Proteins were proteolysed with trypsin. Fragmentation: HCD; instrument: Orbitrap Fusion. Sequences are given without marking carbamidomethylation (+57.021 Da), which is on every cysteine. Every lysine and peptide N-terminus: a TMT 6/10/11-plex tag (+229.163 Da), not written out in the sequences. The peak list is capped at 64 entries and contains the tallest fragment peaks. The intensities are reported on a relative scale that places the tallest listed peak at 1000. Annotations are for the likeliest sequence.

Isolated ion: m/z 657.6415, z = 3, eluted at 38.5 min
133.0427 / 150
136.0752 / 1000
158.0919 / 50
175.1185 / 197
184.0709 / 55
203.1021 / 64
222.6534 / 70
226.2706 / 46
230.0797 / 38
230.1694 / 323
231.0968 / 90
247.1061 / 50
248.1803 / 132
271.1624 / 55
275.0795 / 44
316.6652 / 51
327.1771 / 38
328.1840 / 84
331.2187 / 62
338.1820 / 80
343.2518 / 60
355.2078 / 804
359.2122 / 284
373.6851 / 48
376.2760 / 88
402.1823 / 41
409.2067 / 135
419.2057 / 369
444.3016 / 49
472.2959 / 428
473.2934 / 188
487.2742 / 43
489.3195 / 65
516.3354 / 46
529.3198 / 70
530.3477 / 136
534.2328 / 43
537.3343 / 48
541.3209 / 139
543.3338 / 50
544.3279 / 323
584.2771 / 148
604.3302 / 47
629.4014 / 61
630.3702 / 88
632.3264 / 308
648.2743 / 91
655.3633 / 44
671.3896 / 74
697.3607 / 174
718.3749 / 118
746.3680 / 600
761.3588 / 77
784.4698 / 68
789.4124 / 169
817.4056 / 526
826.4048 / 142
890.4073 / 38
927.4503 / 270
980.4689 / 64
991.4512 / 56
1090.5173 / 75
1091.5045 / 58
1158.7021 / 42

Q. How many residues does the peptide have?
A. It has 14 residues.

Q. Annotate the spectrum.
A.
| m/z | ion |
|---|---|
| 175.12 | y1 |
| 419.21 | y3 |
| 534.23 | y4 |
| 648.27 | y5 |
| 761.36 | y6 |
| 890.41 | y7 |
| 991.45 | y8 |
| 359.21 | b1 |
| 472.30 | b2 |
| 632.33 | b3 |
| 746.37 | b4 |
| 817.41 | b5 |
| 980.47 | b6 |
| 158.09 | y1-NH3 |
| 355.21 | y3-CH4SO |
| 402.18 | y3-NH3 |
| 584.28 | y5-CH4SO |
| 697.36 | y6-CH4SO |
| 826.40 | y7-CH4SO |
| 927.45 | y8-CH4SO |
| 1090.52 | y9-CH4SO |
| 331.22 | a1 |
| 444.30 | a2 |
| 604.33 | a3 |
| 718.37 | a4 |
| 789.41 | a5 |
| 203.10 | TE-CO internal |
| 231.10 | TE internal |
| 275.08 | CN internal |
| 133.04 | Imm-C(cam) |
| 136.08 | Imm-Y |
| 230.17 | cleaved tag |

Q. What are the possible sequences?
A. EICNAYTELNDPM[+15.9949]R 0.99

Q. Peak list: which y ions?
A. y1, y3, y4, y5, y6, y7 and y8.

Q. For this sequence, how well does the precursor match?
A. Theory gives m/z 657.6432; the error is then -2.5 ppm.